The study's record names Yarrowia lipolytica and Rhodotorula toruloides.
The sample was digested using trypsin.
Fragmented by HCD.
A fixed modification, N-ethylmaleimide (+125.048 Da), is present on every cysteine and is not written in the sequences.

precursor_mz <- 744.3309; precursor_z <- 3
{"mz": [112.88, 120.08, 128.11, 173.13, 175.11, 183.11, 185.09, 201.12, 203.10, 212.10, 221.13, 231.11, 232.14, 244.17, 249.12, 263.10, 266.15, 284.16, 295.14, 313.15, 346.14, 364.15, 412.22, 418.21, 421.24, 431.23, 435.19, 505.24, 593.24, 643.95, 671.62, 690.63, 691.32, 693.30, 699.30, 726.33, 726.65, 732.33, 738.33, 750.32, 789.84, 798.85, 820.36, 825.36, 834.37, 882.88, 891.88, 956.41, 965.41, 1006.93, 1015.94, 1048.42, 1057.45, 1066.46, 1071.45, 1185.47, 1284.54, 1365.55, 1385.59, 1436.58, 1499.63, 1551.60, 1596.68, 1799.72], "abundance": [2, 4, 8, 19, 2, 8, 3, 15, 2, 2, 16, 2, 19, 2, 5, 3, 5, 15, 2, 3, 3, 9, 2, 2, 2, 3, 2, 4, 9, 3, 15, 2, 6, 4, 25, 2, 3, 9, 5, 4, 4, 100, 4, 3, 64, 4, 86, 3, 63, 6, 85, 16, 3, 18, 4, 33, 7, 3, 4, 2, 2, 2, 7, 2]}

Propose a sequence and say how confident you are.
VTTFDAPNTVHCEWSADGR
Confidence in the match: confident
Alternatives: n/a

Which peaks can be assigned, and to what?
232.14 is y2, 418.21 is y4, 505.24 is y5, 691.32 is y6, 820.36 is y7, 1048.42 is y8, 1185.47 is y9, 593.24 is y9++, 1284.54 is y10, 1385.59 is y11, 693.30 is y11++, 1499.63 is y12, 750.32 is y12++, 1596.68 is y13, 798.85 is y13++, 834.37 is y14++, 891.88 is y15++, 965.41 is y16++, 643.95 is y16+++, 1015.94 is y17++, 1066.46 is y18++, 201.12 is b2, 789.84 is y13-H2O++, 825.36 is y14-H2O++, 882.88 is y15-H2O++, 956.41 is y16-H2O++, 1006.93 is y17-H2O++, 1057.45 is y18-H2O++, 183.11 is b2-H2O, 284.16 is b3-H2O, 431.23 is b4-H2O, 173.13 is a2, 738.33 is prec-H2O+++, 175.11 is int. TT-CO, 185.09 is int. TT-H2O, 203.10 is int. TT, 212.10 is int. PN, 221.13 is int. TF-CO, 231.11 is int. TF-H2O, 249.12 is int. TF, 263.10 is int. FD, 295.14 is int. PNT-H2O, 313.15 is int. PNT, 346.14 is int. TFD-H2O, 364.15 is int. TFD, 412.22 is int. PNTV, 435.19 is int. TFDA, 120.08 is imm(F)